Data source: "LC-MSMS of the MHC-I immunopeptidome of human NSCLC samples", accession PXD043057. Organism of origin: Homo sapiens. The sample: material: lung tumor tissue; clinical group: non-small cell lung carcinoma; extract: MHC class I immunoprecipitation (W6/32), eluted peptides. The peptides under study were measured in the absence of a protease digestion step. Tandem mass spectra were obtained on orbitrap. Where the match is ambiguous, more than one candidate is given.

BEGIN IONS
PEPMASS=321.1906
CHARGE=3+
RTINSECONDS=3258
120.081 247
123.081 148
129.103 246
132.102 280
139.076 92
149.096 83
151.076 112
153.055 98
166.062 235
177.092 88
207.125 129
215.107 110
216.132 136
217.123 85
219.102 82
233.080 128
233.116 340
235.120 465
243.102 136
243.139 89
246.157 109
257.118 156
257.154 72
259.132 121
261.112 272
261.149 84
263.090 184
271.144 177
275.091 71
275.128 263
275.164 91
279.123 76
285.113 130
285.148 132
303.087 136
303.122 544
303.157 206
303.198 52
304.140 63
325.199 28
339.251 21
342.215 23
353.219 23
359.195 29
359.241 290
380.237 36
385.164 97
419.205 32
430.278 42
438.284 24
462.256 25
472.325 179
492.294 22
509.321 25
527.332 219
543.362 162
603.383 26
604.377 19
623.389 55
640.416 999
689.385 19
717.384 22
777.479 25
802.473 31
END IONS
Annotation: y1 (132.10); b3-H2O (304.14); y3-NH3 (342.22); int. PAIA (353.22); y3 (359.24); b4 (419.21); y4 (472.33); int. PAIAR (509.32); y5 (543.36); y6-NH3 (623.39); y6 (640.42); y7 (777.48)
Possible sequences:
#1 SPHPAIARL (prob. 0.99)
Mods: none
Theoretical neutral mass: 960.5505 Da
Share of listed intensity explained: 25%
Backbone bonds with an ion: 6 of 8
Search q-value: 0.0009
Measured neutral mass: 960.550 Da
Order not shown by the fragments: S1-P2, A7-R8